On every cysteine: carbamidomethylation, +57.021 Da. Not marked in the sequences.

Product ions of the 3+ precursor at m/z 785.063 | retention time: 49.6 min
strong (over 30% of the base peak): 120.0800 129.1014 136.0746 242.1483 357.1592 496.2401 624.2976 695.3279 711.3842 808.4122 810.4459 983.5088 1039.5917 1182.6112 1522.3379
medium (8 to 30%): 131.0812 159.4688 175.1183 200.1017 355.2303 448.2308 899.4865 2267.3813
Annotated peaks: 496.2401 = y4 | 624.2976 = y5 | 695.3279 = y6 | 808.4122 = y7 | 242.1483 = b2 | 355.2303 = b3 | 711.3842 = b6 | 810.4459 = b7 | 129.1014 = y1-18 | 200.1017 = int. AQ | 357.1592 = int. PMQ | 136.0746 = immonium Y
Best match: LQIPMQVYSADGELIAQYGEK
Match confidence: high
Formula: C105H165N25O34S; Intensity explained: 63%; Bond coverage: 8 of 20; Measured neutral mass: 2352.167 Da; Order taken from the database: L1-Q2, P4-Q6, Y8-L14, Y18-K21

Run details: The proteins were cleaved with trypsin. Fragmentation was carried out by HCD, with Orbitrap Exploris 480 as the instrument.